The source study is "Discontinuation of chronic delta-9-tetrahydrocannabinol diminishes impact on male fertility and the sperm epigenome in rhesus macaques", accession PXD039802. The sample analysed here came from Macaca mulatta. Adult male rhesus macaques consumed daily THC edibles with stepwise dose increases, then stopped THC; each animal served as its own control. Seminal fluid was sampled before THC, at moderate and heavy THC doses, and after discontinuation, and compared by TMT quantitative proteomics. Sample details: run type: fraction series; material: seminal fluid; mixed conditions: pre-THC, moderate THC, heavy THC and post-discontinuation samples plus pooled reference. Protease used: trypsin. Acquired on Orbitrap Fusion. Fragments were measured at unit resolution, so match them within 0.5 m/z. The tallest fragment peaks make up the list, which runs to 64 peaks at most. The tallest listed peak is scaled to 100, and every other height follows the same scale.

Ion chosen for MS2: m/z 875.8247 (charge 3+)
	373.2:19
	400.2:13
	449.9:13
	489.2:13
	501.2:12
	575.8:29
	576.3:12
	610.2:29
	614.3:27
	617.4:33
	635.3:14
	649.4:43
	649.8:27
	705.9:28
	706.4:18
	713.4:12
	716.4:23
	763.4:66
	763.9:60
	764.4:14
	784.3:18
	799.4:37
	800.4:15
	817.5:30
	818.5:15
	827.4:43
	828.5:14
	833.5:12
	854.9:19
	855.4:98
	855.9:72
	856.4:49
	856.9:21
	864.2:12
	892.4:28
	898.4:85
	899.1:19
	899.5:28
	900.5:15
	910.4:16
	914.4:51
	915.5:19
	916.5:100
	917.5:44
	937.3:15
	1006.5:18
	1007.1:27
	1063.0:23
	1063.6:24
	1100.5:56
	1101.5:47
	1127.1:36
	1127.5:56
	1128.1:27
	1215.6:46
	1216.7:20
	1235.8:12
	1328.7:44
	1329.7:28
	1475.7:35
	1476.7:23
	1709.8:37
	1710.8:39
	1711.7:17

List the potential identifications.
(tmtpro)-ALQVTVPHFLDWSGGVLQPTR
How sure: 0.99

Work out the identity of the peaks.
373.2  y3
489.2  b2
501.2  y4
575.8  b8^2
614.3  y5
617.4  b3
649.4  b9^2
705.9  b10^2
713.4  y6
716.4  b4
763.4  b11^2
799.4  b5-H2O
817.5  b5
818.5  b5 13C
827.4  y8
828.5  y8 13C
855.4  y15^2
914.4  y9
915.5  y9 13C
916.5  b6
917.5  b6 13C
1006.5  b16^2
1063.6  b17^2
1100.5  y10
1101.5  y10 13C
1127.5  b18^2
1215.6  y11
1216.7  y11 13C
1328.7  y12
1329.7  y12 13C
1475.7  y13
1476.7  y13 13C
1709.8  y15
1710.8  y15 13C

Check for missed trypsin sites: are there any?
There are none.

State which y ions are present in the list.
y3, y4, y5, y6, y8, y9, y10, y11, y12, y13 and y15.